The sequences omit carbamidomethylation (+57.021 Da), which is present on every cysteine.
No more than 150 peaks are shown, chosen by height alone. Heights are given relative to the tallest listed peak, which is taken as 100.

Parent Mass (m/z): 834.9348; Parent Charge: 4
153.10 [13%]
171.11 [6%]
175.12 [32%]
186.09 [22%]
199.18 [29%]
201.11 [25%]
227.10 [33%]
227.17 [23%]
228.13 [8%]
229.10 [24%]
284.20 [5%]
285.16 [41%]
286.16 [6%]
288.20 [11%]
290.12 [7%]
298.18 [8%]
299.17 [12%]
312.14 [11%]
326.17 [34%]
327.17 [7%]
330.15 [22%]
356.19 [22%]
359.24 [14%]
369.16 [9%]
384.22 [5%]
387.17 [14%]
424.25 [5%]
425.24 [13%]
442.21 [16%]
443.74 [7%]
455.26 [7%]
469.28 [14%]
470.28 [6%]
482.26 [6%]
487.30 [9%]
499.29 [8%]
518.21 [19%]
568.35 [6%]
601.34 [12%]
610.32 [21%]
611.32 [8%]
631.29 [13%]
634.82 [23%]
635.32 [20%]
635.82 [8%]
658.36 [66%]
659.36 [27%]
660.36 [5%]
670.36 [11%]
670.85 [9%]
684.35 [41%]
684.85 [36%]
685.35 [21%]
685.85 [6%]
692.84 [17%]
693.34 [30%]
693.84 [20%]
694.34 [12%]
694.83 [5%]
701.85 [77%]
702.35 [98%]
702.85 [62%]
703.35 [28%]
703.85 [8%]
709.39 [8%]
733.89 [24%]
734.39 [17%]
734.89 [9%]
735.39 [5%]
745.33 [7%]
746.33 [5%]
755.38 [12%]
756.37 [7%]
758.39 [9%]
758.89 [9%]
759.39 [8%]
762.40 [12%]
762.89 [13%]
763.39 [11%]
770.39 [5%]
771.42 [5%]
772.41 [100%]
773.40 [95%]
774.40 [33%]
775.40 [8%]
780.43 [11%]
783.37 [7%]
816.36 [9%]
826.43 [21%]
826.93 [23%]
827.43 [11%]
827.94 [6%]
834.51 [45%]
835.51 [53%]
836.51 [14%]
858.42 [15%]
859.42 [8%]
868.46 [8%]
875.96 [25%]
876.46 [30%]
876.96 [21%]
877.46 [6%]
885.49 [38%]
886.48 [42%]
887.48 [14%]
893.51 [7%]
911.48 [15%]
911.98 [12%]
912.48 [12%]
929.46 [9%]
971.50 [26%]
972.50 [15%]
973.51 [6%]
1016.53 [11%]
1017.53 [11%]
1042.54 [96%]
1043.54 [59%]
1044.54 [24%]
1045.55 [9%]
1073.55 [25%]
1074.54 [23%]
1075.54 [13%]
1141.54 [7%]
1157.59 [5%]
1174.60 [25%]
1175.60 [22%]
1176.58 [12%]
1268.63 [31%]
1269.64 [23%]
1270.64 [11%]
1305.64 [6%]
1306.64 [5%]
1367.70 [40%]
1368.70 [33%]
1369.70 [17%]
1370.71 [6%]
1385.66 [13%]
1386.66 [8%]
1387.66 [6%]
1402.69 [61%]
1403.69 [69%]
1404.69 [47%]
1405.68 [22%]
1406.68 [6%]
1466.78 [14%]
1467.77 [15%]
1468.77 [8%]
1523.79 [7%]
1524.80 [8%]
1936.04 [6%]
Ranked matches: {"LLEYMAHIAPEVVGQVAIPMTGMINGNQAIR": 0.99}
PTMs: none | Calculated monoisotopic mass: 3335.7192 Da | Error: -2.7 ppm | Bonds covered: 24 of 30 | Neutral mass: 3335.710 Da | Order taken from the database: E3-H7, P10-E11
Annotated peaks: 772.41 y7+ | 702.35 y13++ 13C | 1042.54 b9+ | 701.85 y13++ | 1403.69 y13+ 13C | 658.36 y6+ | 702.85 y13++ 13C2 | 1402.69 y13+ | 1043.54 b9+ 13C | 1404.69 y13+ 13C2 | 684.35 b12++ | 285.16 internal VGQ | 1367.70 b12+ | 885.49 y8+ | 684.85 b12++ 13C | 326.17 internal PEV | 1368.70 b12+ 13C | 227.10 internal PE | 175.12 y1+ | 1268.63 b11+ | 876.46 b16++ 13C | 693.34 y13-NH3++ | 199.18 a2+ | 703.35 y13++ 13C3 | 659.36 y6+ 13C | 971.50 b8+ | 1073.55 y10+ | 1174.60 y11+ | 201.11 internal PM-CO | 875.96 b16++ | 229.10 internal PM | 1044.54 b9+ 13C2 | 733.89 b13++ | 1269.64 b11+ 13C | 227.17 b2+ | 826.93 b15++ 13C | 634.82 b11++ | 186.09 internal GQ | 1405.68 y13+ 13C3 | 330.15 internal PMT | 1175.60 y11+ 13C | 610.32 internal PEVVGQ | 876.96 b16++ 13C2 | 826.43 b15++ | 685.35 b12++ 13C2 | 693.84 y13-NH3++ 13C | 635.32 b11++ 13C | 518.21 internal PMTGM | 734.39 b13++ 13C | 1369.70 b12+ 13C2 | 692.84 y13-H2O++ | 1467.77 b13+ 13C | 911.48 b17++ | 972.50 b8+ 13C | 858.42 b7+ | 1466.78 b13+ | 387.17 internal PMTG | 359.24 y3+ | 1385.66 y13-NH3+ | 631.29 internal PMTGMI | 425.24 internal PEVV | 762.40 b14++ | 299.17 internal QVA | 601.34 y5+ | 755.38 y7-NH3+ | 694.34 y13-NH3++ 13C2 | 912.48 b17++ 13C2 | 911.98 b17++ 13C | 1016.53 y9+ | 1270.64 b11+ 13C2 | 312.14 internal PMT-H2O | 827.43 b15++ 13C2 | 288.20 y2+ | 1017.53 y9+ 13C | 758.39 y14++ | 758.89 y14++ 13C | 734.89 b13++ 13C2 | 487.30 y4+ | 1045.55 b9+ 13C3 | 759.39 y14++ 13C2 | 859.42 b7+ 13C | 635.82 b11++ 13C2 | 1386.66 y13-NH3+ 13C | 1468.77 b13+ 13C2 | 611.32 internal PEVVGQ 13C | 868.46 y8-NH3+ | 228.13 internal QV | 1524.80 b14+ 13C | 1523.79 b14+ | 290.12 internal MTG | 327.17 internal PEV 13C | 877.46 b16++ 13C3 | 482.26 internal PEVVG | 685.85 b12++ 13C3 | 286.16 internal VGQ 13C | 973.51 b8+ 13C2 | 827.94 b15++ 13C3 | 1370.71 b12+ 13C3 | 171.11 internal VA | 1305.64 y12+ | 1387.66 y13-NH3+ 13C2 | 384.22 internal VVGQ | 735.39 b13++ 13C3 | 1306.64 y12+ 13C | 284.20 internal VAI

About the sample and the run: The sample material stems from Homo sapiens. Proteolytic enzyme: trypsin. Fragmentation by HCD.